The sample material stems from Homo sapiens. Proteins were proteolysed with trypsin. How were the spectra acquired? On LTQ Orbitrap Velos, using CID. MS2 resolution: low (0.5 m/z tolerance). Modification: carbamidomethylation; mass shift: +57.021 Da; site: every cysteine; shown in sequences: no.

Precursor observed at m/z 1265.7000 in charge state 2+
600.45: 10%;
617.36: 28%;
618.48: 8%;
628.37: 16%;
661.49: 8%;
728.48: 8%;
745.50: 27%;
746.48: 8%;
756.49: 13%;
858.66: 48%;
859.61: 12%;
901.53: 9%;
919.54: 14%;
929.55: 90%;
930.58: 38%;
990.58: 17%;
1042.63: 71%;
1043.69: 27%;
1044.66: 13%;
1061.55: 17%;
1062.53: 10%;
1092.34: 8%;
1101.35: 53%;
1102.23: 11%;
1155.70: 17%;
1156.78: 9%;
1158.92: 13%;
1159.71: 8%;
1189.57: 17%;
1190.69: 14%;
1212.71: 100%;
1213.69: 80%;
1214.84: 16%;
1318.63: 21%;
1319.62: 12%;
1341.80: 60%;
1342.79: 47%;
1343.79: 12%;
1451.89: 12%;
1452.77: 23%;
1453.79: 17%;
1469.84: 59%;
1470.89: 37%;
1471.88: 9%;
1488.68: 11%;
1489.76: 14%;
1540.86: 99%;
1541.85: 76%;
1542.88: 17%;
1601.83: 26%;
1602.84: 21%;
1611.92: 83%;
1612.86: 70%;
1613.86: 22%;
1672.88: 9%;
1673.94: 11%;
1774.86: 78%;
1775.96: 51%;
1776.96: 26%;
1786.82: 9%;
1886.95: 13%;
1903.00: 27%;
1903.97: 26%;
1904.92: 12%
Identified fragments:
617.36,y_5
745.50,y_6 +Q
858.66,y_7 +L
929.55,y_8 +A
1042.63,y_9 +L
1155.70,y_10 +L
1212.71,y_11 +G
1341.80,y_12 +E
1469.84,y_13 +Q
1540.86,y_14 +A
1611.92,y_15 +A
1774.86,y_16 +Y
1903.00,y_17 +Q
1101.35,y_20 2+ +KGL
1158.92,y_21 2+ +D
628.37,b_6
756.49,b_7 +Q
919.54,b_8 +Y
990.58,b_9 +A
1061.55,b_10 +A
1189.57,b_11 +Q
1318.63,b_12 +E
1488.68,b_14 +GL
1601.83,b_15 +L
1672.88,b_16 +A
1451.89,y_13-H2O
1452.77,y_13-NH3
901.53,b_8-H2O
728.48,a_7
618.48,y_5 iso1
746.48,y_6 iso1
859.61,y_7 iso1
930.58,y_8 iso1
1043.69,y_9 iso1
1062.53,b_10 iso1
1156.78,y_10 iso1
1190.69,b_11 iso1
1213.69,y_11 iso1
1319.62,b_12 iso1
1342.79,y_12 iso1
1453.79,y_13-NH3 iso1
1470.89,y_13 iso1
1541.85,y_14 iso1
1602.84,b_15 iso1
1612.86,y_15 iso1
1673.94,b_16 iso1
1775.96,y_16 iso1
1903.97,y_17 iso1
Suggested sequence: ITDKGLQYAAQEGLLALQSELLR
Assignment confidence: firm
PTMs: none
Theoretical neutral mass: 2529.3803 Da
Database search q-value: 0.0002
Protein: Lipopolysaccharide-binding protein (LBP, P18428)
Location: 34-56
Taxon: Homo sapiens
Measured neutral mass: 2529.385 Da